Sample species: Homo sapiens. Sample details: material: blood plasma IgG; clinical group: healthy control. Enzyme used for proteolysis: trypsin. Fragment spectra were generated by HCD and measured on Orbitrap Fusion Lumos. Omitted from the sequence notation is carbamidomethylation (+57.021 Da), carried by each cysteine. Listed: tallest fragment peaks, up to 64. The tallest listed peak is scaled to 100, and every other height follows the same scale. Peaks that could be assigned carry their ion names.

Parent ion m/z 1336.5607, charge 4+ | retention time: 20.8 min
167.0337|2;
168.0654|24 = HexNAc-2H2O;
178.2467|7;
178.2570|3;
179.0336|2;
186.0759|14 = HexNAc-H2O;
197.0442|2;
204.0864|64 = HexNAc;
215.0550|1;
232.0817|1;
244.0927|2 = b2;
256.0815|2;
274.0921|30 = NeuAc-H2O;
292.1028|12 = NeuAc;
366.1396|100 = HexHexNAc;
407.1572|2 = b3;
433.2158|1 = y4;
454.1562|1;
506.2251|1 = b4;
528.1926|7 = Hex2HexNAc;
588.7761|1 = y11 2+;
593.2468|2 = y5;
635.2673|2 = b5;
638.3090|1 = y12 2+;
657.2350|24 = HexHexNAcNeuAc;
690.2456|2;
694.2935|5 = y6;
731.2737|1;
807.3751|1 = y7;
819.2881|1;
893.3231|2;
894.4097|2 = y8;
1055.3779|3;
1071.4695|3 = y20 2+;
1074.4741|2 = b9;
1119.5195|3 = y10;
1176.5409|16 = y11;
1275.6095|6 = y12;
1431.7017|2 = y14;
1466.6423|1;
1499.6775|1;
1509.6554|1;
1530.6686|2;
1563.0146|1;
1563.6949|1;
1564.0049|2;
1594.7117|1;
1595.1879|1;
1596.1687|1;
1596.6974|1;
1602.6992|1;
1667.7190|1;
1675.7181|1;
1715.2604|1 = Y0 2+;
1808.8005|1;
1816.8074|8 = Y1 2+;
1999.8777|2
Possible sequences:
* DQYVEPEN(HexNAc4Hex5NeuAc1)VTIQCDSGYGVVGPQSITCSGNR | 0.90
Mods: an N-glycan of composition HexNAc4Hex5NeuAc1 on N8; Molecular formula: C215H340N46O107S2; Calculated mass: 5342.2019 Da; Matched intensity: 86%; Source protein: C4b-binding protein alpha chain (C4BPA, P04003); Residues: 499-529; Species: Homo sapiens; Observed mass: 5342.214 Da